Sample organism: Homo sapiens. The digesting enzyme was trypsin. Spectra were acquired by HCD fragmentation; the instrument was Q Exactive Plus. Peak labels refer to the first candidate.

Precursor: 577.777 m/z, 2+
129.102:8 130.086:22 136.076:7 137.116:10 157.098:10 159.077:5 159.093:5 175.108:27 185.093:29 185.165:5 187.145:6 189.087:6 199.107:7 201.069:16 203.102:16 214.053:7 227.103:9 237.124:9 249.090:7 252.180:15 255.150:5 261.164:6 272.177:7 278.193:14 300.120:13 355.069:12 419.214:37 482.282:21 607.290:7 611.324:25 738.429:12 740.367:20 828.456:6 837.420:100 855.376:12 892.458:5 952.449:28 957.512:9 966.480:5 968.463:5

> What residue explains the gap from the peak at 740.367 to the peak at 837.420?
For a gap of 97.053, the match is proline (P), with residue mass 97.053.

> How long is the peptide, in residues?
10 residues long.

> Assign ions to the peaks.
278.193 (y_2+ +PR[Label:13C(6)]), 482.282 (y_4+ +GF), 611.324 (y_5+ +E), 740.367 (y_6+ +E), 837.420 (y_7+ +P), 419.214 (y_7++), 952.449 (y_8+ +D), 203.102 (b_2+ +TT), 261.164 (y_2-NH3+), 185.093 (b_2-H2O+), 300.120 (b_3-H2O+), 175.108 (a_2+), 199.107 (int PE-CO), 227.103 (int PE)

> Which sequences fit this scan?
TTDPEEGFPR[Label:13C(6)]
Chance of being right: 0.99

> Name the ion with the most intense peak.
m/z 837.420 = y_7+; the last 7 residues (PEEGFPR), charge 1+.

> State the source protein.
Nuclear factor of activated T-cells, cytoplasmic 1 (NFATC1, O95644), residues 214 to 223.

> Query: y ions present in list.
y2, y4, y5, y6, y7 and y8.